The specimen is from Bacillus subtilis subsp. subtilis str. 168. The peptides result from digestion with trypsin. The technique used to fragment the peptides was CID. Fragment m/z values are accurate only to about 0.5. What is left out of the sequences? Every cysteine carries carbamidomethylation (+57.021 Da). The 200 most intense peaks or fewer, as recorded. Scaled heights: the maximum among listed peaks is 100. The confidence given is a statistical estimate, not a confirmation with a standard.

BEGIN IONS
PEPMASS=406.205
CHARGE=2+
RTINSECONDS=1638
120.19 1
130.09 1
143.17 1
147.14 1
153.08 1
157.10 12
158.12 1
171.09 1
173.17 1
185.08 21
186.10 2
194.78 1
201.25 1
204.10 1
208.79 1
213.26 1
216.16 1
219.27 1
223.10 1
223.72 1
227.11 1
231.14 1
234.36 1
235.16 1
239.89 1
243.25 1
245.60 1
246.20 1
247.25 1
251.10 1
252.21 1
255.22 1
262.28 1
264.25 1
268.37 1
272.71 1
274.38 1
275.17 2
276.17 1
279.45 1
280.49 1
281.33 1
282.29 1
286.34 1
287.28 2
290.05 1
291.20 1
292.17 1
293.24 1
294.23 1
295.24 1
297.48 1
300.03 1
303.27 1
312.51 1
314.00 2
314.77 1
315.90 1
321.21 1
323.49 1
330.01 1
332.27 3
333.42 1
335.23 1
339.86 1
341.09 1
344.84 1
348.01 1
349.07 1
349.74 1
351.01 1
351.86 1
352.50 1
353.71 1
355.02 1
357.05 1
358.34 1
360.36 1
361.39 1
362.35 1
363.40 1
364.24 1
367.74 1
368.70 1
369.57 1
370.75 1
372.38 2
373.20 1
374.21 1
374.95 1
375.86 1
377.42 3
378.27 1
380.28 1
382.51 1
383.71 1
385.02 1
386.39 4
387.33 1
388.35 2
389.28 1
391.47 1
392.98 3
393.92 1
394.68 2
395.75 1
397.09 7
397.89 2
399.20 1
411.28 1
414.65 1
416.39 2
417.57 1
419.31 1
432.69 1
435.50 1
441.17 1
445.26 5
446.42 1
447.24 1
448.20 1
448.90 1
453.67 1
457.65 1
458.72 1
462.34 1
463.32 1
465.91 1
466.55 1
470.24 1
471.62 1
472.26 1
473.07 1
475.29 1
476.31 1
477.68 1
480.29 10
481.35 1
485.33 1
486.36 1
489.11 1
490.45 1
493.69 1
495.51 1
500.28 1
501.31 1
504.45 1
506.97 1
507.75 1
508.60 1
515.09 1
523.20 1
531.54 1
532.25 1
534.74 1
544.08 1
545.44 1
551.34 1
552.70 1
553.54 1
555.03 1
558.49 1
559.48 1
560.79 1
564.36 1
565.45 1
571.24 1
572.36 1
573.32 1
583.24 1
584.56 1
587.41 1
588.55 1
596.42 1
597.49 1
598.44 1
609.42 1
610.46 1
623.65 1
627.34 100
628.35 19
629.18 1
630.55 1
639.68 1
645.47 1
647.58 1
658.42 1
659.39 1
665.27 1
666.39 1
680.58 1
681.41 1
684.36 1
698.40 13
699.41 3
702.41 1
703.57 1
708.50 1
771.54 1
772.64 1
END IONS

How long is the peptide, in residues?
It has 7 residues.

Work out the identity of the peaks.
y4 at 480.29 | y5 +F at 627.34 | y6 +A at 698.40 | b2 +LA at 185.08 | b3 +F at 332.27 | a2 at 157.10 | y4 isotope at 481.35 | y5 isotope at 628.35 | y6 isotope at 699.41

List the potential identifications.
{"LAFSMDK": 0.99}